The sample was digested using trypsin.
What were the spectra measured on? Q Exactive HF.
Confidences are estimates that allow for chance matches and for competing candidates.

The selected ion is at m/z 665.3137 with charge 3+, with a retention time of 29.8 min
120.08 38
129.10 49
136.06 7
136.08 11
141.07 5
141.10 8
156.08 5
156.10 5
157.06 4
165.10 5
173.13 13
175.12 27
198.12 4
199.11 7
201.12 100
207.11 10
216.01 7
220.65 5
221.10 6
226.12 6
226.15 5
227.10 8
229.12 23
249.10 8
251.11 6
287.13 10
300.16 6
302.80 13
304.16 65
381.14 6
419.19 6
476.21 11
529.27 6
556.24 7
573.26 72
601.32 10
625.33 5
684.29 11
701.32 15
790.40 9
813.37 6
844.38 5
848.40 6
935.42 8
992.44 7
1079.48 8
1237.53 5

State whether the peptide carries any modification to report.
No, there is none to report.

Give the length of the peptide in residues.
The peptide is 20 residues long.

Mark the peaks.
120.08: imm F, 175.12: y(1), 198.12: int QP-28, 201.12: a(2), 226.12: int QP, 229.12: b(2), 287.13: y(5)(2+), 300.16: b(3), 304.16: y(2), 419.19: y(3), 476.21: y(4), 556.24: y(5)-17, 573.26: y(5), 684.29: y(6)-17, 701.32: y(6), 935.42: y(8), 992.44: y(9), 1079.48: y(10), 1237.53: y(12)

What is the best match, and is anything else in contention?
  DIASKGGQASSGSFQPGDER (confidence 99%)

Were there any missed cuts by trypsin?
1 altogether: after K5.

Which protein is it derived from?
Conidiation-specific protein 10 (IFM46972_09294, A0A8H3PGZ6, Aspergillus udagawae), residues 53 to 72 (shared; other genes: 2).